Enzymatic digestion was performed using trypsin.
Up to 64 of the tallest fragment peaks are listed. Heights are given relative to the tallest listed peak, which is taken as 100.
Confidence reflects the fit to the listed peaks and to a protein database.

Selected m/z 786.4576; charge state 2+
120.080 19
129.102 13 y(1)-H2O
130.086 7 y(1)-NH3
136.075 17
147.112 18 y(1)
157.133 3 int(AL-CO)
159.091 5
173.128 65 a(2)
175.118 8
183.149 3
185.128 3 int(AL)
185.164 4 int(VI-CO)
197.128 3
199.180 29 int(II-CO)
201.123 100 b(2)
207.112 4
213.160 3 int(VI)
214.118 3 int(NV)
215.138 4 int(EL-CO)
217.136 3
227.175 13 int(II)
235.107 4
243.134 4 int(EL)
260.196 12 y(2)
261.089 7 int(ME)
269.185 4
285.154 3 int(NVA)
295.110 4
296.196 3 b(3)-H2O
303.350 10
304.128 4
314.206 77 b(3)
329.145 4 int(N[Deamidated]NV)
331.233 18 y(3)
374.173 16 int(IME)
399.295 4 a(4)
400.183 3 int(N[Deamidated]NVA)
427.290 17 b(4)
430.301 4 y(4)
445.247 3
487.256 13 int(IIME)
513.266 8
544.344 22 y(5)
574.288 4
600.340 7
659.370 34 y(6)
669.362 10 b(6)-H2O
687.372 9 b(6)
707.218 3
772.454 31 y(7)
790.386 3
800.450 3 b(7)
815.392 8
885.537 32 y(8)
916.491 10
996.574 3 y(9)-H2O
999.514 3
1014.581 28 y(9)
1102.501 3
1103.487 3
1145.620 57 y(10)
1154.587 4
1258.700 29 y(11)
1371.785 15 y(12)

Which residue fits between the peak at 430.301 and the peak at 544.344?
Subtraction gives 114.043, which matches the residue mass of asparagine (N) (114.043).

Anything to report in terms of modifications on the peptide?
Yep: deamidation on N9.

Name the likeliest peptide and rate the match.
TVIIMELIN[Deamidated]NVALK
Reliability: probable